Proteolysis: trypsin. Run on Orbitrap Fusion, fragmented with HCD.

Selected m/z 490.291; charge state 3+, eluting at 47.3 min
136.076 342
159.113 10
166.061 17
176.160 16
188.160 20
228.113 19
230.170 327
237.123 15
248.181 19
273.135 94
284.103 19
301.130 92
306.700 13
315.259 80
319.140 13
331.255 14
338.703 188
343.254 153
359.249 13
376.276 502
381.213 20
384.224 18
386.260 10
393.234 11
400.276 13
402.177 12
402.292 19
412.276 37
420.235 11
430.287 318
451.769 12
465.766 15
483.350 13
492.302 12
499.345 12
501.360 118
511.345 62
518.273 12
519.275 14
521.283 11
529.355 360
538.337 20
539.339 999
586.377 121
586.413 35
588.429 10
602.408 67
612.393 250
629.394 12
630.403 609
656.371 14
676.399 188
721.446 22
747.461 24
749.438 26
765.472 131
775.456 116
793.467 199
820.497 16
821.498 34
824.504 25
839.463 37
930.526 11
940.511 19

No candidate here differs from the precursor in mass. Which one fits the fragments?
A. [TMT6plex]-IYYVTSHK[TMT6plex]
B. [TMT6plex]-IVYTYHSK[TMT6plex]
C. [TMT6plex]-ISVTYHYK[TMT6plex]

C, that is, [TMT6plex]-ISVTYHYK[TMT6plex].

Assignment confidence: 99%
Peak labels:
- 539.339: y2
- 630.403: b4
- 376.276: y1
- 529.355: b3
- 136.076: Y immonium
- 230.170: tag ion
- 430.287: b2
- 612.393: b4-H2O
- 793.467: b5
- 676.399: y3
- 338.703: y3++
- 343.254: b1
- 765.472: a5
- 501.360: a3
- 775.456: b5-H2O
- 273.135: internal YH-CO
- 301.130: internal YH
- 315.259: a1
- 602.408: a4
- 511.345: b3-H2O
- 839.463: y4
- 412.276: b2-H2O
- 940.511: y5
- 402.292: a2
- 465.766: b6++
- 359.249: y1-NH3
- 402.177: internal TYH
- 930.526: b6
- 420.235: y4++